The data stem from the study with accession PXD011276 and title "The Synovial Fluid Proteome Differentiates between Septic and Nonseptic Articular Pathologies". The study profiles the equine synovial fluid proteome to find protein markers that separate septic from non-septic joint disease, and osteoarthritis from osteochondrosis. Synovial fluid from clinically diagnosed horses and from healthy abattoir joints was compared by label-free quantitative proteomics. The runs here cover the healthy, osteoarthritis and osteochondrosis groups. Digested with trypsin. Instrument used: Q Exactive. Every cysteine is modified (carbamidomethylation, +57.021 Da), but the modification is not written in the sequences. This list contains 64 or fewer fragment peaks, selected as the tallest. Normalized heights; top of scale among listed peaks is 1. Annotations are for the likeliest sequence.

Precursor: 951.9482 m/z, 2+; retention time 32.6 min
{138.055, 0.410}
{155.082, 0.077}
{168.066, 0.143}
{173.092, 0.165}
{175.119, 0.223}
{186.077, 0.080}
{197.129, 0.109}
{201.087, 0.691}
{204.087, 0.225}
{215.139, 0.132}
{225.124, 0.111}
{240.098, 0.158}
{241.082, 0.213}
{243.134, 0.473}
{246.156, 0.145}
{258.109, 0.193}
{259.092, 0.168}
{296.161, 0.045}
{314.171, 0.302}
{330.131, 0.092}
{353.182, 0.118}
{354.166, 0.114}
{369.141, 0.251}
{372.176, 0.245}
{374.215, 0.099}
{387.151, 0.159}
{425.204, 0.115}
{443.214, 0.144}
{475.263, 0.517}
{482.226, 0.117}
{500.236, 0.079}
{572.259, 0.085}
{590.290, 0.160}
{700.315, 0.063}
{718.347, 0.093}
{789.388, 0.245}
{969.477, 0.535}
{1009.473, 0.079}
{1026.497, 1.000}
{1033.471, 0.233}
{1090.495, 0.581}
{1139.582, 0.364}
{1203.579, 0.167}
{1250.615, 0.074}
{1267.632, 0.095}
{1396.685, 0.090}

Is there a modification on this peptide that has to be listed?
Yes, modified as follows: oxidation on M10.

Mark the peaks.
- y1, 175.119
- y2, 246.156
- y3, 374.215
- y4, 475.263
- y5, 590.290
- y6, 718.347
- y7, 789.388
- y9, 1033.471
- y10, 1090.495
- y11, 1203.579
- b2, 201.087
- b3, 314.171
- b4, 443.214
- b5, 572.259
- b6, 700.315
- y9-CH4SO, 969.477
- y10-CH4SO, 1026.497
- y11-CH4SO, 1139.582
- y12-CH4SO, 1267.632
- y13-CH4SO, 1396.685
- b3-H2O, 296.161
- b4-H2O, 425.204
- a2, 173.092
- internal GP, 155.082
- internal EL-CO, 215.139
- internal EL-H2O, 225.124
- internal EQ-H2O, 240.098
- internal EE-H2O, 241.082
- internal EL, 243.134
- internal EQ, 258.109
- internal EE, 259.092
- internal ELE-H2O, 354.166
- internal EEQ-H2O, 369.141
- internal ELE, 372.176
- internal EEQ, 387.151
- internal LEEQ, 500.236

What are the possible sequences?
AELEEQLGPM(ox)AQDTQAR
Confidence: 99%
Competing matches: -